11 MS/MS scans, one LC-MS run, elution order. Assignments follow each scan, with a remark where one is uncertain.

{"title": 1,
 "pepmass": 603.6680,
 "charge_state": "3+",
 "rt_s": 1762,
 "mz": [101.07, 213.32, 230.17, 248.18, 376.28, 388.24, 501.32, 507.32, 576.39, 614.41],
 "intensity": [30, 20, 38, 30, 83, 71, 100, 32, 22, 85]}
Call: (+229.16)-SALLQQSESQMK(+229.16) via the M+1 peak
Certainty: good
Intensity explained: 86%; Source protein: Moesin a (msna, Q66I42); Residues whose order the peaks leave open: S1-A2, Q5-Q10
Fragment ions:
Q immonium 101.07
intact tag 230.17
y1 376.28
b2 388.24
b3 501.32
y2 507.32
b4 614.41

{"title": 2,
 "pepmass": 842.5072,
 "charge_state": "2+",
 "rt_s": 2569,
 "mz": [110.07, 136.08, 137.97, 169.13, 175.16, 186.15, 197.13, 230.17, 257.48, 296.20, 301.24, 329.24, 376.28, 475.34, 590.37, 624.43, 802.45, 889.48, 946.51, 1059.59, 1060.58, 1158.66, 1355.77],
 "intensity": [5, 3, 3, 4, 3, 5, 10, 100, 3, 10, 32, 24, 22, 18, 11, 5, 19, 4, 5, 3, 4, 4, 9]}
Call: (+229.16)-VPVVLGSPDDVK(+229.16) via the M+1 peak
Certainty: firm
Intensity explained: 90%; Source protein: Fructose-1,6-bisphosphatase 1 (fbp1b, Q7T337); Residues whose order the peaks leave open: P2-V3, P8-D9
Fragment ions:
int(PV-CO) 169.13
int(PV) 197.13
intact tag 230.17
int(PVV) 296.20
a1 301.24
b1 329.24
y1 376.28
y2 475.34
y3 590.37
b4 624.43
y5 802.45
y6 889.48
y7 946.51
y8 1059.59
y8 iso1 1060.58
y9 1158.66

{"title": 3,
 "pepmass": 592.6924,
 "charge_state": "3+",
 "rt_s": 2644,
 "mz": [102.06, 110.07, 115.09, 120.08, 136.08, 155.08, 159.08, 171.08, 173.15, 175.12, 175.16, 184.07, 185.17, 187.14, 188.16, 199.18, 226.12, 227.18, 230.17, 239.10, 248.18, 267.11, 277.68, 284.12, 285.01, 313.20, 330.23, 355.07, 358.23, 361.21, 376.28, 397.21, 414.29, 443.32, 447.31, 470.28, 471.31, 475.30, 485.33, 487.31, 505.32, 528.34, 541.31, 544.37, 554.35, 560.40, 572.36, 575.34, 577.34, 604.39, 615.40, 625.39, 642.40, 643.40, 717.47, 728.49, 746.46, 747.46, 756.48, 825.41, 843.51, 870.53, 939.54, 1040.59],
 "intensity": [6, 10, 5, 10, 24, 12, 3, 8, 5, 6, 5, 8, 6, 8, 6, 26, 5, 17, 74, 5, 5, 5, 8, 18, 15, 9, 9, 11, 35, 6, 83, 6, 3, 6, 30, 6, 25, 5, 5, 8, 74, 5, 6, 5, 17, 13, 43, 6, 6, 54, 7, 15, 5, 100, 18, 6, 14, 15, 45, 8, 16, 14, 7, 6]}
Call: (+229.16)-QLTALNSTLVEK(+229.16) via the M+1 peak
Certainty: firm
Intensity explained: 62%; Source protein: Si:ch211-121a2.2 protein (si:ch211-121a2.2, A7MBU0); Residues whose order the peaks leave open: S7-T8
Fragment ions:
E immonium 102.06
intact tag 230.17
a1 330.23
b1 358.23
y1 376.28
a2 443.32
b2 471.31
y2-H2O 487.31
y2 505.32
a3 544.37
b3-H2O 554.35
b3 572.36
y3 604.39
a4 615.40
b4-H2O 625.39
b4 643.40
y4 717.47
a5 728.49
b5 756.48
b6 870.53
b7-H2O 939.54
b8-H2O 1040.59

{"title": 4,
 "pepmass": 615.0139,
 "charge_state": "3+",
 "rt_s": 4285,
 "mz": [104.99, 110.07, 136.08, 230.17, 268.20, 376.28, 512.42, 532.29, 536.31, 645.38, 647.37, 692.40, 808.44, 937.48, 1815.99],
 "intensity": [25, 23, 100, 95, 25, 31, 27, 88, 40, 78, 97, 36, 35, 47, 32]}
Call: (+229.16)-TSNLYEVLGVC(+57.02)K(+229.16) via the M+2 peak
Certainty: firm
Intensity explained: 71%; Source protein: DnaJ homolog subfamily C member 9 (dnajc9, Q6DH49); Residues whose order the peaks leave open: T1-N3, V7-L8, G9-V10
Fragment ions:
Y immonium 136.08
intact tag 230.17
y1 376.28
b3 532.29
y2 536.31
b4 645.38
y4 692.40
b5 808.44
b6 937.48

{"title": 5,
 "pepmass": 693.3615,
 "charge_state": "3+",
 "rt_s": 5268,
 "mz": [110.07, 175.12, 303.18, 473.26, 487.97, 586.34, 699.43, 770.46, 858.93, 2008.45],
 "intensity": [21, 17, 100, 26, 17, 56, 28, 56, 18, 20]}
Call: (+229.16)-ENLLAVEENFSALDQR via the M+1 peak
Certainty: good
Intensity explained: 79%; Source protein: Dynactin subunit 2 (dctn2, Q7T3H1); Residues whose order the peaks leave open: E1-N2, V6-D14
Fragment ions:
y1 175.12
y2 303.18
b2 473.26
b3 586.34
b4 699.43
b5 770.46

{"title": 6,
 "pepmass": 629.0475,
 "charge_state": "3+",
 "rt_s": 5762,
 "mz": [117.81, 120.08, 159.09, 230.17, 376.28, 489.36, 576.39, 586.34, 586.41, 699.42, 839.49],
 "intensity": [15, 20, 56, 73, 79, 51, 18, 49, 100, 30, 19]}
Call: (+229.16)-LGGELWTVNVPLK(+229.16) via the M+1 peak
Certainty: good
Intensity explained: 86%; Source protein: Piwi-like protein 2 (piwil2, A2CEI6); Residues whose order the peaks leave open: L1-E4, W6-V10
Fragment ions:
W immonium 159.09
intact tag 230.17
y1 376.28
y2 489.36
b4 586.34
y3 586.41
b5 699.42

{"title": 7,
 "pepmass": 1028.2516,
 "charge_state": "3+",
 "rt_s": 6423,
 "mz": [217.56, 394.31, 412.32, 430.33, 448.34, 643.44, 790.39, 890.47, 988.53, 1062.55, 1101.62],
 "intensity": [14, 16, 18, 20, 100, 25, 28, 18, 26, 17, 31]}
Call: (+229.16)-QGPYDVVLLPGGLLGAQNLSESPAVK(+229.16) via the M+2 peak
Certainty: tentative
Fragment ions:
y4 643.44
b5 790.39
b7 988.53
b8 1101.62

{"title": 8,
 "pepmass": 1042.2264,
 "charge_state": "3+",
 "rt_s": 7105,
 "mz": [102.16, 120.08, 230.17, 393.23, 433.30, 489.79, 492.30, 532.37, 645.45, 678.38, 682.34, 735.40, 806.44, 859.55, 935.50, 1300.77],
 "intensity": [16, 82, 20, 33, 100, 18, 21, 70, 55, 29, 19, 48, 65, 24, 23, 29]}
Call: (+229.16)-YVWGAQEGGTFANITPTEIDVLVGK(+229.16) via the M+1 peak
Certainty: good
Intensity explained: 84%; Source protein: Profilin (pfn2b, A0A0R4IPL1); Residues whose order the peaks leave open: Q6-I19, D20-V21, G24-K25
Fragment ions:
F immonium 120.08
intact tag 230.17
b1 393.23
y2 433.30
b2 492.30
y3 532.37
y4 645.45
b3 678.38
b4 735.40
b5 806.44
y6 859.55

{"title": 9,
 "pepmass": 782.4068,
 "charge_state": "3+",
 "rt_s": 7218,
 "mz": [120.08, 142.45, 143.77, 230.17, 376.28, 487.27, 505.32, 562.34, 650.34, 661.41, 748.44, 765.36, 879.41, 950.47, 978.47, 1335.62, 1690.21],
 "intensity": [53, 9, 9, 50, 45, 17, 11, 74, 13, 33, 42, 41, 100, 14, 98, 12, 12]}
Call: (+229.16)-QEYDNVIEDFLSVGEK(+229.16) via the M+2 peak
Certainty: firm
Intensity explained: 93%; Source protein: Aminopeptidase B (rnpep, Q6DGD8); Residues whose order the peaks leave open: Q1-E2, I7-D9, F10-L11
Fragment ions:
F immonium 120.08
intact tag 230.17
y1 376.28
b2 487.27
y2 505.32
y3 562.34
b3 650.34
y4 661.41
y5 748.44
b4 765.36
b5 879.41
b6 978.47
b9 1335.62

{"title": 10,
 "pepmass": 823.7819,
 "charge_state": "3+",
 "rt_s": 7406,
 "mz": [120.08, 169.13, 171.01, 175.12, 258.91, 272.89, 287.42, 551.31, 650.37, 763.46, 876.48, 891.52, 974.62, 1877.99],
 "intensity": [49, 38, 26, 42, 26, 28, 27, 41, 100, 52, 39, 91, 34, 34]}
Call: (+229.16)-YASVIQFPVEEVTSALESIR via the M+2 peak
Certainty: good
Intensity explained: 66%; Source protein: NEDD8 ultimate buster 1 (nub1, A0A8M3AW93); Residues whose order the peaks leave open: Y1-S3, F7-V12, T13-I19
Fragment ions:
F immonium 120.08
y1 175.12
b3 551.31
b4 650.37
b5 763.46
y8 876.48
b6 891.52

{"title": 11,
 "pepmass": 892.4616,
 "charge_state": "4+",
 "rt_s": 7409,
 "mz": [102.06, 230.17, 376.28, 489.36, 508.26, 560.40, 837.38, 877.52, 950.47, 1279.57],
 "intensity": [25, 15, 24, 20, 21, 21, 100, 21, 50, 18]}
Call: (+229.16)-YDAEEIEAEVSSDVTTEIHNIITTDAIK(+229.16) via the M+2 peak
Certainty: good
Intensity explained: 94%; Source protein: Apolipoprotein Bb, tandem duplicate 1 isoform X1 (apobb.1, A0A8M2B7H0); Residues whose order the peaks leave open: Y1-D2, A3-E5, E7-I22, T23-D25
Fragment ions:
E immonium 102.06
intact tag 230.17
y1 376.28
y2 489.36
b2 508.26
y3 560.40
b5 837.38
y6 877.52
b6 950.47

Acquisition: Sampled organism(s): Danio rerio. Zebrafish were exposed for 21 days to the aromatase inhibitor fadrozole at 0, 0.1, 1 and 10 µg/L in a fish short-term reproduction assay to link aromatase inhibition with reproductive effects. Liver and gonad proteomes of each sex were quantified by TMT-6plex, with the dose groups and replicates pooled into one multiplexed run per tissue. Experimental condition: material: testis; time: 21 days exposure. Proteins were digested with trypsin. Source instrument: Q Exactive.